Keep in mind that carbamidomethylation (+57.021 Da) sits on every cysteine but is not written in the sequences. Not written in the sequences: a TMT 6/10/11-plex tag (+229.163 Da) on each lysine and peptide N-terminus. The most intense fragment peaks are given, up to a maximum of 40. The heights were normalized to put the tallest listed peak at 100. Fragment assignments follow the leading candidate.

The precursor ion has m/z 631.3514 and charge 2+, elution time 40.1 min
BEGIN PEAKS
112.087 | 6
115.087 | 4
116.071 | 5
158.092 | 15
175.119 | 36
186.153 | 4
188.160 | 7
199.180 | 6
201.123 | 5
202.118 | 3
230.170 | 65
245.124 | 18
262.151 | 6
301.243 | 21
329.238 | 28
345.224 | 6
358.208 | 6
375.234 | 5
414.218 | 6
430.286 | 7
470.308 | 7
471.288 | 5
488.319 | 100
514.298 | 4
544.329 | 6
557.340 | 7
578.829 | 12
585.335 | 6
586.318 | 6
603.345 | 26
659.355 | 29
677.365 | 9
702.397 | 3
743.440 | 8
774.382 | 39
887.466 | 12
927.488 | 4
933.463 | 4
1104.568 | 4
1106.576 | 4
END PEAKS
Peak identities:
m/z 175.12: y1
m/z 262.15: y2
m/z 375.23: y3
m/z 488.32: y4
m/z 603.35: y5
m/z 933.46: y8
m/z 329.24: b1
m/z 430.29: b2
m/z 544.33: b3
m/z 659.36: b4
m/z 774.38: b5
m/z 887.47: b6
m/z 158.09: y1-NH3
m/z 245.12: y2-NH3
m/z 358.21: y3-NH3
m/z 470.31: y4-H2O
m/z 471.29: y4-NH3
m/z 585.34: y5-H2O
m/z 586.32: y5-NH3
m/z 301.24: a1
m/z 201.12: internal LS
m/z 112.09: immonium R-NH3
m/z 230.17: cleaved tag
Shortlist: {"VTNDN(+0.98)LLSR": "secure"}
Modified residues: deamidation on N5
Elemental formula: C50[13C]4H93N14[15N]O19
Calculated mass: 1260.6877 Da
Bonds covered: 8 of 8
Protein match: Titin (Ttn, A2ASS6)
Observed mass: 1260.688 Da

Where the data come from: Sample from Mus musculus. Conditions of this sample: strain: C57BL/6 background; material: tibialis anterior muscle; health: mixed: healthy and Duchenne muscular dystrophy models; time: 16 weeks of age; multiplexed genotypes: wild type, mdx, mdx52 (3 mice each); fraction: IEF fraction 14. Enzyme: trypsin. Fragment spectra were generated by HCD and measured on Q Exactive.